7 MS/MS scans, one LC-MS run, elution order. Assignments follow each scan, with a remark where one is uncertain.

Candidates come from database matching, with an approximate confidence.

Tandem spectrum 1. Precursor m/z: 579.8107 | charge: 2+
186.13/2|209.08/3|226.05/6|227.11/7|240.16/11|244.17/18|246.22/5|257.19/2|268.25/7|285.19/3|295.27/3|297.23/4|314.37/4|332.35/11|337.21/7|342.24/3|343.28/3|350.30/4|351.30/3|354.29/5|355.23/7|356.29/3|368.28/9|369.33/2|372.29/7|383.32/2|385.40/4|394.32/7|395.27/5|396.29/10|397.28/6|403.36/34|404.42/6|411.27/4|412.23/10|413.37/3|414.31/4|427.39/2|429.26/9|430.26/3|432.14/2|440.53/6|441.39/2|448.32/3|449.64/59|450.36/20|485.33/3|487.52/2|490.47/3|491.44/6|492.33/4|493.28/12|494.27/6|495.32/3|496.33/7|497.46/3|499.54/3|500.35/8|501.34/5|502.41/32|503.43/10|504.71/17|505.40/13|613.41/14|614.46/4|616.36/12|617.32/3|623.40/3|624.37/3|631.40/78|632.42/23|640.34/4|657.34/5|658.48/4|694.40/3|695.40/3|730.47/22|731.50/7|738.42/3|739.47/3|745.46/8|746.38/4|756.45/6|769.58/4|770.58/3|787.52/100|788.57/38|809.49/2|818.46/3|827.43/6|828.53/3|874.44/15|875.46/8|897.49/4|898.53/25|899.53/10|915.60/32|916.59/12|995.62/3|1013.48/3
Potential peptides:
1. DQQGVEVAK(+57.02)K (70%)
2. other (30%)
Interpreted peaks: 226.05 b2-H2O, 227.11 b2-NH3, 244.17 b2, 332.35 y2, 354.29 b3-H2O, 355.23 b3-NH3, 372.29 b3, 403.36 y3, 404.42 y3 iso1, 411.27 b4-H2O, 412.23 b4-NH3, 413.37 b4-NH3 iso1, 429.26 b4, 430.26 b4 iso1, 485.33 y4-NH3, 502.41 y4, 503.43 y4 iso1, 613.41 y5-H2O, 631.40 y5, 632.42 y5 iso1, 640.34 b6-NH3, 657.34 b6, 730.47 y6, 731.50 y6 iso1, 738.42 b7-H2O, 756.45 b7, 769.58 y7-H2O, 787.52 y7, 788.57 y7 iso1, 809.49 b8-H2O, 827.43 b8, 828.53 b8 iso1, 898.53 y8-NH3, 899.53 y8-NH3 iso1, 915.60 y8, 916.59 y8 iso1, 995.62 b9-NH3

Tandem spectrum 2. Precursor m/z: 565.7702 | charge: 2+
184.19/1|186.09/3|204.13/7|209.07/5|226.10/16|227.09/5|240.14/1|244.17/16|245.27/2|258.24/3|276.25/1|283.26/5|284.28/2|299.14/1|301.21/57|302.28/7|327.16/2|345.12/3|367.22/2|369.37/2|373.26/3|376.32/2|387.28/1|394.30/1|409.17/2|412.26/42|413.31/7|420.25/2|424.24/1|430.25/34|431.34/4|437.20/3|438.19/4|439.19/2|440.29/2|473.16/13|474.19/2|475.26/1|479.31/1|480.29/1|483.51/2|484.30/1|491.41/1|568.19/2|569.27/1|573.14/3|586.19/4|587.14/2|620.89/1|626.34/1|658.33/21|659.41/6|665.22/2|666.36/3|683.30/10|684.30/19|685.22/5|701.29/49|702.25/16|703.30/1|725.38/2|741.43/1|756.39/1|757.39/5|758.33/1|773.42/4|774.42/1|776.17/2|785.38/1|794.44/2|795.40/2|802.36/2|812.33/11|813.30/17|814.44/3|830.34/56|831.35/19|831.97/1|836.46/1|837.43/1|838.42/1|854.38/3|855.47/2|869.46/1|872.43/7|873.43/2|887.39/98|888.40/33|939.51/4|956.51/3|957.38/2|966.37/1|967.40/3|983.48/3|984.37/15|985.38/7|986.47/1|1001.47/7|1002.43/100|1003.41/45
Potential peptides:
1. KN(+0.98)GGDIDEPGK (80%)
2. other (20%)
Interpreted peaks: 186.09 y2-H2O, 204.13 y2, 226.10 b2-H2O, 244.17 b2, 301.21 y3, 412.26 y4-H2O, 413.31 y4-H2O iso1, 430.25 y4, 431.34 y4 iso1, 473.16 b5, 474.19 b5 iso1, 586.19 b6, 658.33 y6, 659.41 y6 iso1, 683.30 b7-H2O, 684.30 b7-NH3, 685.22 b7-NH3 iso1, 701.29 b7, 702.25 b7 iso1, 773.42 y7, 774.42 y7 iso1, 802.36 a8, 812.33 b8-H2O or y8-H2O, 813.30 b8-NH3, 814.44 b8-NH3 iso1, 830.34 y8, 831.35 y8 iso1, 887.39 y9, 888.40 y9 iso1, 967.40 b10-NH3, 984.37 b10, 1002.43 y10, 1003.41 y10 iso1

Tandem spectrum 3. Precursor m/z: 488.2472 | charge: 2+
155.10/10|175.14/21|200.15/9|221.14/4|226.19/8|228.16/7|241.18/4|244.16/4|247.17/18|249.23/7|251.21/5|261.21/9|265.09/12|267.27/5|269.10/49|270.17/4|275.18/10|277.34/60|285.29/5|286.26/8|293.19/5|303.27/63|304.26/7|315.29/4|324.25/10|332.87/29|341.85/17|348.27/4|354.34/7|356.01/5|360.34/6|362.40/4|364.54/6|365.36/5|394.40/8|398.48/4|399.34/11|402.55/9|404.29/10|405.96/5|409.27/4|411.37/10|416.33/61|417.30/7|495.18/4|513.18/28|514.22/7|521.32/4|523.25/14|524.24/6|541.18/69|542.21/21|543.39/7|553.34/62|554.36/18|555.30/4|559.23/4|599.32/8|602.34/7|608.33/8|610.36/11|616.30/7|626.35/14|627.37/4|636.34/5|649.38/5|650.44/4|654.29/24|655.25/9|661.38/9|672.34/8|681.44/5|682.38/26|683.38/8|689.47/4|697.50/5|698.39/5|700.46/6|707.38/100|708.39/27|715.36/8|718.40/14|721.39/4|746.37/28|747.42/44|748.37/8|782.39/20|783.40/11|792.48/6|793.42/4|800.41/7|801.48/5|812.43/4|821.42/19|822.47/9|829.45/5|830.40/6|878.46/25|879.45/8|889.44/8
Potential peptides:
1. PGNPSYVNK (99%)
Backbone bonds with an ion: 8 of 8
Protein's organism: Bdellovibrio bacteriovorus
Interpreted peaks: 155.10 b2, 241.18 a3, 244.16 y2-NH3, 251.21 b3-H2O, 261.21 y2, 269.10 b3, 348.27 b4-H2O, 360.34 y3, 411.37 y7 2+, 523.25 y4, 524.24 y4 iso1, 599.32 b6-NH3, 610.36 y5, 616.30 b6, 698.39 b7-NH3, 707.38 y6, 708.39 y6 iso1, 715.36 b7, 812.43 b8-NH3, 821.42 y7, 822.47 y7 iso1, 829.45 b8, 878.46 y8, 879.45 y8 iso1

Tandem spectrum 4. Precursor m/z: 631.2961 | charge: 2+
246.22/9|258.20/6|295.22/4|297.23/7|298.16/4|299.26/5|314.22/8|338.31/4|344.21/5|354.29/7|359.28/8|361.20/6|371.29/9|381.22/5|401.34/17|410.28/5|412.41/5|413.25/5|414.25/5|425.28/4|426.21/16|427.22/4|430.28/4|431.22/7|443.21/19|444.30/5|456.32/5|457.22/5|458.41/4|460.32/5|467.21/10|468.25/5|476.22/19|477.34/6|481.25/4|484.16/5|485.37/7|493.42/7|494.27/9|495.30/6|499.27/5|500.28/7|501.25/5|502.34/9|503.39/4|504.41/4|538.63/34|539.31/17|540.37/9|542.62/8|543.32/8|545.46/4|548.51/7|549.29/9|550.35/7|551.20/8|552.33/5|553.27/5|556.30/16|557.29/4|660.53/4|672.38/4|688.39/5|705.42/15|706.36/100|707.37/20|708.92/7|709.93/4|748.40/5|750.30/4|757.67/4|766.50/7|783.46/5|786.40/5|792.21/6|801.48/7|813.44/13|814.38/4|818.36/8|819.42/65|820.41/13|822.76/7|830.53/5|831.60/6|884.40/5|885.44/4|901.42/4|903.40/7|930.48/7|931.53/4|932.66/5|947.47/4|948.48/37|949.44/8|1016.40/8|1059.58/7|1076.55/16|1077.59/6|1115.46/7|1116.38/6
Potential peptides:
1. ANQEITEN(+0.98)DVK (99%)
Backbone bonds with an ion: 8 of 10
Protein's organism: Bdellovibrio bacteriovorus
Interpreted peaks: 246.22 y2, 297.23 b3-NH3, 314.22 b3, 344.21 y3-NH3, 361.20 y3, 401.34 y7-H2O 2+, 425.28 b4-H2O, 426.21 b4-NH3, 427.22 b4-NH3 iso1, 443.21 b4, 444.30 b4 iso1, 476.22 y4, 477.34 y4 iso1, 538.63 y9 2+, 539.31 b5-NH3, 556.30 b5, 557.29 b5 iso1, 688.39 y6-H2O, 706.36 y6, 707.37 y6 iso1, 786.40 b7, 801.48 y7-H2O, 819.42 y7, 820.41 y7 iso1, 884.40 b8-NH3, 901.42 b8, 930.48 y8-H2O, 948.48 y8, 949.44 y8 iso1, 1016.40 b9, 1076.55 y9, 1077.59 y9 iso1, 1115.46 b10, 1116.38 b10 iso1

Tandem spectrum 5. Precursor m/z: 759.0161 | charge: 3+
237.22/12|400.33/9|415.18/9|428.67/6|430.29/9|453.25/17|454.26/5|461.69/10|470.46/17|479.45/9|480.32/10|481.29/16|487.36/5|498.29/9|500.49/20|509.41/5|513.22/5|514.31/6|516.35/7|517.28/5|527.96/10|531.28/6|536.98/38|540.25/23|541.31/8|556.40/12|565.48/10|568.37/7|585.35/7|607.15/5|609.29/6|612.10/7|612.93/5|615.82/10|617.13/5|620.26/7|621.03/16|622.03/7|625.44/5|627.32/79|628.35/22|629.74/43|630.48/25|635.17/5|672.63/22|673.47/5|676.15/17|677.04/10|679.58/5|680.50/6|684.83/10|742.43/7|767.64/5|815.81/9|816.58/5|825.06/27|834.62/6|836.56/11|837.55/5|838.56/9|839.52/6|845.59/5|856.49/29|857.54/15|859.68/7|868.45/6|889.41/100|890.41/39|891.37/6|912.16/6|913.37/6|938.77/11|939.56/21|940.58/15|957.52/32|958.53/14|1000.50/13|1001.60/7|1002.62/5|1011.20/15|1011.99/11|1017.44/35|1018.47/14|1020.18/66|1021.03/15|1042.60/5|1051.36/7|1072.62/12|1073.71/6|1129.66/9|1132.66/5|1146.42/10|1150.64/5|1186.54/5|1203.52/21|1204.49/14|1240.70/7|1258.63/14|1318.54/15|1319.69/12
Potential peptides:
1. VHYK(+58.01)GTLTNGEQFDSSYDR (70%)
2. other (30%)
Interpreted peaks: 237.22 b2, 400.33 b3, 453.25 y3, 454.26 y3 iso1, 527.96 b9-H2O 2+, 536.98 b9 2+, 540.25 y4, 541.31 y4 iso1, 556.40 b10-H2O 2+, 565.48 b10 2+, 568.37 b4-H2O, 609.29 y5-H2O, 621.03 b11-H2O 2+, 625.44 b5-H2O, 627.32 y5, 628.35 y5 iso1, 629.74 b11 2+, 684.83 b12-H2O 2+, 742.43 y6, 767.64 b13 2+, 825.06 b14 2+, 836.56 y15-H2O 2+, 845.59 y15 2+, 868.45 b15 2+, 889.41 y7, 890.41 y7 iso1, 912.16 b16 2+, 938.77 y16 2+, 1017.44 y8, 1018.47 y8 iso1, 1020.18 y17 2+, 1072.62 b9, 1073.71 b9 iso1, 1129.66 b10, 1146.42 y9, 1186.54 y10-NH3, 1203.52 y10, 1204.49 y10 iso1, 1258.63 b11

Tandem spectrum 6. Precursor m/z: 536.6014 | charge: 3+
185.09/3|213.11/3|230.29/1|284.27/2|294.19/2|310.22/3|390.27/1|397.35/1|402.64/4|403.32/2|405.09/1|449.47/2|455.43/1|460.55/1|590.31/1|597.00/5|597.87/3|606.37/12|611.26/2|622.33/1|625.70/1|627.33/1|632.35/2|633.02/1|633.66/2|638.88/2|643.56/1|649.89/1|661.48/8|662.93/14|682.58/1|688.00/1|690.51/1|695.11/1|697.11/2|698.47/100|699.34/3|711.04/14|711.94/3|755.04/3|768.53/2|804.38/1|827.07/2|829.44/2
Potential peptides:
1. VIAIEYDPN(+0.98)RTC(+57.02)R (95%)
Backbone bonds with an ion: 4 of 12
Protein's organism: Bdellovibrio bacteriovorus
Interpreted peaks: 185.09 a2, 213.11 b2, 284.27 b3, 606.37 y9 2+, 661.48 a6, 662.93 y10 2+, 698.47 y11 2+, 755.04 y12 2+

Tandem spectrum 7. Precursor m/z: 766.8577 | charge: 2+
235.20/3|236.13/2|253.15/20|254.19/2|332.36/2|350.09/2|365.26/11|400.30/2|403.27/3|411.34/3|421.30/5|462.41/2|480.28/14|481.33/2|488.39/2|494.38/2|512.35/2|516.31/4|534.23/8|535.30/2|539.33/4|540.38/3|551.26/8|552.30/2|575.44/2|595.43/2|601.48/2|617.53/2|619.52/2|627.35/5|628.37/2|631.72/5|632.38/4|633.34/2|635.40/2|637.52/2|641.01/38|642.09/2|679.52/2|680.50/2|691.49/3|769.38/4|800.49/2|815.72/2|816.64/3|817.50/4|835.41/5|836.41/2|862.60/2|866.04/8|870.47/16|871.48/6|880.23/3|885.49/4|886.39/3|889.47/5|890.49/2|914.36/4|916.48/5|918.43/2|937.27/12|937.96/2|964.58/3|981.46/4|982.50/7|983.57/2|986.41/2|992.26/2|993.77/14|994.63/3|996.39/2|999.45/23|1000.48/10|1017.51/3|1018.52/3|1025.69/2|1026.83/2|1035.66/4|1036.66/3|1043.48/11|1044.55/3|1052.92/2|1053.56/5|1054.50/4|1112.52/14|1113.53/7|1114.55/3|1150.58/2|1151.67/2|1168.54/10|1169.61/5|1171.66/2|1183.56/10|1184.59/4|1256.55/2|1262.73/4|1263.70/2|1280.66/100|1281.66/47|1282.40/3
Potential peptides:
1. DHPAIETAFAN(+0.98)SMK (99%)
Backbone bonds with an ion: 10 of 13
Protein's organism: Bdellovibrio bacteriovorus
Interpreted peaks: 235.20 b2-H2O, 253.15 b2, 350.09 b3, 365.26 y3, 403.27 b4-H2O, 421.30 b4, 480.28 y4, 481.33 y4 iso1, 516.31 b5-H2O, 534.23 b5 or y5-NH3, 551.26 y5, 552.30 y5 iso1, 635.40 a6, 641.01 y12 2+, 769.38 y7, 817.50 b8-H2O, 835.41 b8, 836.41 b8 iso1, 870.47 y8, 871.48 y8 iso1, 964.58 b9-H2O, 981.46 y9-H2O, 999.45 y9, 1000.48 y9 iso1, 1053.56 b10, 1054.50 b10 iso1, 1112.52 y10, 1113.53 y10 iso1, 1150.58 b11-H2O, 1168.54 b11, 1169.61 b11 iso1, 1183.56 y11, 1184.59 y11 iso1, 1262.73 y12-H2O, 1280.66 y12, 1281.66 y12 iso1

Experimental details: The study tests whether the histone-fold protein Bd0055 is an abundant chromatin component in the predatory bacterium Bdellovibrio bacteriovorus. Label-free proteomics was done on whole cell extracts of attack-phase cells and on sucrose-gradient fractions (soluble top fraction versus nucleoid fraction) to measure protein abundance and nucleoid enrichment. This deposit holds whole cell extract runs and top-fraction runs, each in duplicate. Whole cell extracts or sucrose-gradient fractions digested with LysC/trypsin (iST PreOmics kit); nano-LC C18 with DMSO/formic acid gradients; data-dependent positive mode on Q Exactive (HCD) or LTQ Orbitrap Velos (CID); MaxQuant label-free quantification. Experimental condition: organism: Bdellovibrio bacteriovorus; material: cells; extract: sucrose gradient top fraction (soluble cytosolic proteins); method: LTQ Orbitrap Velos, CID, 120 min stepped gradient. The protease used was trypsin. Fragmentation technique: CID. Expect fragment mass errors of up to 0.5 m/z.